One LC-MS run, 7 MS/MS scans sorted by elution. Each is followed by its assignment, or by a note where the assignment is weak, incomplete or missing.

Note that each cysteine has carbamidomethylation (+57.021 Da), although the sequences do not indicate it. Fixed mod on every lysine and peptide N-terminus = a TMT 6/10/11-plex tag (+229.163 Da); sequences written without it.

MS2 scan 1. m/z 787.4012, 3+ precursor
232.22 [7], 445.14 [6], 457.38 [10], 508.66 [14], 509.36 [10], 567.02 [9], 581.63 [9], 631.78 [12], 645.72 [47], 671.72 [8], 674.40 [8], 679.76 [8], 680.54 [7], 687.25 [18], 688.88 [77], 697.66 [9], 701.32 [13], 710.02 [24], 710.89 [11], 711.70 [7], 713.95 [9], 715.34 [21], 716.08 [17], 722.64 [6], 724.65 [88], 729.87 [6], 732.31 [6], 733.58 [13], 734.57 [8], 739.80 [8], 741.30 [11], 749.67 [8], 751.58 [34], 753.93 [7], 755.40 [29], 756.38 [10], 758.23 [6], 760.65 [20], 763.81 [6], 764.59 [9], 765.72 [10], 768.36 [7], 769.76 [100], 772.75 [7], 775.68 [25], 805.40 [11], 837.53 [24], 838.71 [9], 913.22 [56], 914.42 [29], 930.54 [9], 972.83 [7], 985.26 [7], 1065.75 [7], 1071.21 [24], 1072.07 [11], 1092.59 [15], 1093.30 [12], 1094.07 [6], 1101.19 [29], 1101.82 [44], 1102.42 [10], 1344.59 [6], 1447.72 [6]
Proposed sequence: GEKNEGSESAPEGQAQQR
Probability correct: 75%
Also possible: anything else (prob. 25%)
Precursor neutral mass: 2359.182 Da
Annotated peaks: {"y8^2": 457.38, "b5^2": 508.66, "b8^2": 645.72, "b9-18^2": 679.76, "y6": 687.25, "b9^2": 688.88, "b10-18^2": 715.34, "b10^2": 724.65, "b3-18": 755.40, "b3-18+i": 756.38, "b11-18^2": 763.81, "b11^2": 772.75, "b12^2": 837.53, "y8": 913.22, "y16^2": 972.83, "y10": 1071.21, "y10+i": 1072.07, "b17^2": 1093.30, "y13": 1344.59, "b10": 1447.72}

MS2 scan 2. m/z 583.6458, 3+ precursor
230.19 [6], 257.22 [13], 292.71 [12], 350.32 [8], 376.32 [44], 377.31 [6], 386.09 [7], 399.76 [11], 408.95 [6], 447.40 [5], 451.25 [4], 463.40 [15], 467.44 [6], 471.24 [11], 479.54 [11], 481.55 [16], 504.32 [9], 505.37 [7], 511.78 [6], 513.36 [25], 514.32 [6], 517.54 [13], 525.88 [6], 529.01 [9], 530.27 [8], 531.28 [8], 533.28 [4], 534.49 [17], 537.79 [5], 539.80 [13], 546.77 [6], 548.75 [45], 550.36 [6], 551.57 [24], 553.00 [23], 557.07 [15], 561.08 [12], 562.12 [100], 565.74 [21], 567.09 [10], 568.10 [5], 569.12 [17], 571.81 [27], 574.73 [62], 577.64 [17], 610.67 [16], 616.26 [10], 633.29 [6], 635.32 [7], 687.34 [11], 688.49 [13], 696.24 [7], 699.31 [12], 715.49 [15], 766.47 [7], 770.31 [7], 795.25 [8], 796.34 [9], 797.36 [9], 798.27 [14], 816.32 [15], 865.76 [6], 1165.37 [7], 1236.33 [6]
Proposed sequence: Q[+0.9840]AGEVTYADAHK
Probability correct: 95%
Formula: C71[13C]8H123N17[15N]2O25
Precursor error: +0.5 ppm
Matched intensity: 34%
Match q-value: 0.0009
Precursor neutral mass: 1747.916 Da
Residues whose order the peaks leave open: A2-E4
Annotated peaks: {"y2^2": 257.22, "y3^2": 292.71, "y4^2": 350.32, "y1": 376.32, "y1+i": 377.31, "b6-18^2": 399.76, "b6^2": 408.95, "y6^2": 467.44, "b7-18^2": 481.55, "y2": 513.36, "y2+i": 514.32, "b8^2": 525.88, "b9-18^2": 574.73, "precursor-18^3": 577.64, "b4": 616.26, "y11^2": 696.24, "y4": 699.31, "b5": 715.49, "y5": 770.31, "b6": 816.32}

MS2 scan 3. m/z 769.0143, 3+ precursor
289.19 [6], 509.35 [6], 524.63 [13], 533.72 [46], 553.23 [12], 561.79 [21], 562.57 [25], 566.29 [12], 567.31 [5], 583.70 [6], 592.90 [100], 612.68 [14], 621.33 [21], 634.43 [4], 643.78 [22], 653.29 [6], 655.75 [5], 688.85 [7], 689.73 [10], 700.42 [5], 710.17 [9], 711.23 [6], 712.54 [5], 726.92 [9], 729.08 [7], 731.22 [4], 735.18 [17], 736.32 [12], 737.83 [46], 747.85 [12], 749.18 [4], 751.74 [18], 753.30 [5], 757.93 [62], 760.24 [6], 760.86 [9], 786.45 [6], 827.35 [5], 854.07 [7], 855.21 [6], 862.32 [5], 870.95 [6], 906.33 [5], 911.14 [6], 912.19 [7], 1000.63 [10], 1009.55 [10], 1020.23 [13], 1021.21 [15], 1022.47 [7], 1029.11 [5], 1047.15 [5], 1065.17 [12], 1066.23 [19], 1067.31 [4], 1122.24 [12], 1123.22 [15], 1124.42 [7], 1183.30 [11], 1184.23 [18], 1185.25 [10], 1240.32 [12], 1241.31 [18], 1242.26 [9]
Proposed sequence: MGGPYGGGNYGPGGSGGSGGYGGR
Probability correct: 99%
Formula: C94[13C]4H142N29[15N]O33S
Precursor error: +1.3 ppm
Matched intensity: 25%
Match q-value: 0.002
Precursor neutral mass: 2304.021 Da
Residues whose order the peaks leave open: M1-Y5, P12-G13, S15-G16, G17-G23
Annotated peaks: {"y13^2": 533.72, "y14^2": 561.79, "y8": 710.17, "y17^2": 729.08, "b5": 735.18, "y9-18": 749.18, "b15-18^2": 760.86, "y10": 854.07, "b8": 906.33, "y11": 911.14, "b9": 1020.23, "y13": 1065.17, "b23^2": 1066.23, "y14": 1122.24, "b10": 1183.30, "b11": 1240.32}

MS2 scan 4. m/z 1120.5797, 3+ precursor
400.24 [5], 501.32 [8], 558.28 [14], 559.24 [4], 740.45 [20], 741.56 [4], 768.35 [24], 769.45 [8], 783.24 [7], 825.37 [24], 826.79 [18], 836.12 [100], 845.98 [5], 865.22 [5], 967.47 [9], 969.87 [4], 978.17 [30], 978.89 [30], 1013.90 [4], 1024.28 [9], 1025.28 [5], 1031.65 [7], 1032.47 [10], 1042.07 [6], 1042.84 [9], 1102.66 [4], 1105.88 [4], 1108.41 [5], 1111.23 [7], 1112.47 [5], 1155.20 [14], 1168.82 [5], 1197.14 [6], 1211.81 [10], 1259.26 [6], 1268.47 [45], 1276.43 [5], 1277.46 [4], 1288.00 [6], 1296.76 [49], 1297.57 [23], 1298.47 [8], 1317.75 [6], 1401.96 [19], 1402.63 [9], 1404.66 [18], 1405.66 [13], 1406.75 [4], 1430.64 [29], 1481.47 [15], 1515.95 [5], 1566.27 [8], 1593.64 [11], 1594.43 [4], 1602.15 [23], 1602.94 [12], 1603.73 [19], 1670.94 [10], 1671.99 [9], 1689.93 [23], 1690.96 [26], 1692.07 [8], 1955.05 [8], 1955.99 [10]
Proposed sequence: no reliable match
Precursor neutral mass: 3358.717 Da

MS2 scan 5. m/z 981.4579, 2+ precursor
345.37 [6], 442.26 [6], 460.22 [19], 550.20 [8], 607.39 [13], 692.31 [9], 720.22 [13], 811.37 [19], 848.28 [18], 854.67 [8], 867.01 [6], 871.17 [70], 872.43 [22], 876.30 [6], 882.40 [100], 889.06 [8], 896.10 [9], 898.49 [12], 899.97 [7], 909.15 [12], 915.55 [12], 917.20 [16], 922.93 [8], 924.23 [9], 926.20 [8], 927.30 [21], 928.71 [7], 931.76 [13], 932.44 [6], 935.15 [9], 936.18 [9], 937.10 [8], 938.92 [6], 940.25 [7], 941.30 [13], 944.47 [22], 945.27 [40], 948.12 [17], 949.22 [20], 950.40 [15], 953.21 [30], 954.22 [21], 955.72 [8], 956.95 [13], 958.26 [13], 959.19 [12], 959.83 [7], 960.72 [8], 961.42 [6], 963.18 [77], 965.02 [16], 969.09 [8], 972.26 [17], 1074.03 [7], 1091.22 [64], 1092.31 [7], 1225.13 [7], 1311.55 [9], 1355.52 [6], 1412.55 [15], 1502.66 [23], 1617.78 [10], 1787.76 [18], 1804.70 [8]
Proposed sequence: DDFLQQN[+0.9840]GYTPYDR
Probability correct: 99%
Formula: C84[13C]4H125N20[15N]O30
Precursor error: +0.3 ppm
Matched intensity: 33%
Precursor neutral mass: 1960.901 Da
Residues whose order the peaks leave open: Q6-N7, G8-Y9, P11-D13
Annotated peaks: {"b1": 345.37, "b2-18": 442.26, "b2": 460.22, "y4": 550.20, "b3": 607.39, "a4": 692.31, "b4": 720.22, "b5": 848.28, "y7": 871.17, "b6-18": 958.26, "precursor-18^2": 972.26, "b7": 1091.22, "b7+i": 1092.31, "b9": 1311.55, "y11": 1355.52, "b10": 1412.55, "y12": 1502.66, "y13": 1617.78, "b13": 1787.76}

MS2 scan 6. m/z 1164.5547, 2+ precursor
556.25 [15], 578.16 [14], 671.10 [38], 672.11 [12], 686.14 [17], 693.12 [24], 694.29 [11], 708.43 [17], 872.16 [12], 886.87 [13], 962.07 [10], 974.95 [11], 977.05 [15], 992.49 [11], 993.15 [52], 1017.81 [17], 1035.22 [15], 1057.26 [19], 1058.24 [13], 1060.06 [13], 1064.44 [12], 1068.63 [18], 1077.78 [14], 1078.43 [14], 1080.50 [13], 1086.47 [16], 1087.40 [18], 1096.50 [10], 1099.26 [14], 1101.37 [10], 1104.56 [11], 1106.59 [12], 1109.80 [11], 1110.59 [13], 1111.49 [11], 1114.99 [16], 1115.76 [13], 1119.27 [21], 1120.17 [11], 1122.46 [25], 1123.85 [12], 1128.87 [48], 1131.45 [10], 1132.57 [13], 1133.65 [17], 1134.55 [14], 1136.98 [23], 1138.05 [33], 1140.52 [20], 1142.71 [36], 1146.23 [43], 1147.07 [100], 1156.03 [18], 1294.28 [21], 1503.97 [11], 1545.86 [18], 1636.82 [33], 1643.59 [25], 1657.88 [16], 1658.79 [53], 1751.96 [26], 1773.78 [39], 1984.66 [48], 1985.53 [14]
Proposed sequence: NPDDITQEEYGEFYK plus a sodium ion in place of a proton (+21.982 Da), site not determined
Probability correct: 90%
Precursor neutral mass: 2327.095 Da
Annotated peaks: {"b3": 556.25, "b4": 671.10, "b4+i": 672.11, "y3": 686.14, "y5": 872.16, "y12^2": 886.87, "y14^2": 993.15, "y6": 1035.22, "y14": 1984.66, "y14+i": 1985.53}

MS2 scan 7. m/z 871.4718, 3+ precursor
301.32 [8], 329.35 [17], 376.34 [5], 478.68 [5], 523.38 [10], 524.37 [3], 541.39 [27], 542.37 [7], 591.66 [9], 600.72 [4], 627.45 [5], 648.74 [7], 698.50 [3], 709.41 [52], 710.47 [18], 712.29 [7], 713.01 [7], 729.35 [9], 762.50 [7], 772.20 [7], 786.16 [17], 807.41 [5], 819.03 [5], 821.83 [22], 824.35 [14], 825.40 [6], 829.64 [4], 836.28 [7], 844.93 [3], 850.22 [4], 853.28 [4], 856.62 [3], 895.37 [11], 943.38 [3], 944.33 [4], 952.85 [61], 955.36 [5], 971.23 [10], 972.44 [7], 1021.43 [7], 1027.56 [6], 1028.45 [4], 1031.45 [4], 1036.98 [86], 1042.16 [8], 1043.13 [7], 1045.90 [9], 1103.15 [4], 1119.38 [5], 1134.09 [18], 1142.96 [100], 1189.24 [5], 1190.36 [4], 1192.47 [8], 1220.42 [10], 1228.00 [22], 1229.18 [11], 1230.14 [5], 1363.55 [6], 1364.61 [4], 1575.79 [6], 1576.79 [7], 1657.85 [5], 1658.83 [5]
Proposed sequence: VPDGKPENQFAFN[+0.9840]GEFK
Probability correct: 98%
Formula: C112[13C]12H185N24[15N]3O34
Precursor error: +1.7 ppm
Matched intensity: 68%
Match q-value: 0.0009
Precursor neutral mass: 2611.394 Da
Residues whose order the peaks leave open: P2-D3, G4-K5, P6-E7, N8-F10, G14-E15
Annotated peaks: {"a1": 301.32, "b1": 329.35, "y1": 376.34, "y2": 523.38, "y2+i": 524.37, "b3": 541.39, "b3+i": 542.37, "b7^2": 591.66, "y4": 709.41, "y4+i": 710.47, "b10^2": 786.16, "y5-17": 807.41, "b11^2": 821.83, "y5": 824.35, "y5+i": 825.40, "y12^2": 829.64, "b12^2": 895.37, "b13^2": 952.85, "y6": 971.23, "y14-18^2": 1027.56, "y14^2": 1036.98, "b15^2": 1045.90, "b16^2": 1119.38, "y16^2": 1142.96, "y12": 1657.85, "y12+i": 1658.83}

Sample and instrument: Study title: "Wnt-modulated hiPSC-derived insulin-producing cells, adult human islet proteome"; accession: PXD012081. Sample source (organism): Homo sapiens. Proteolysis: trypsin. Instrument used: Orbitrap Fusion. Fragmentation used: CID. MS2 resolution: low (0.5 m/z tolerance).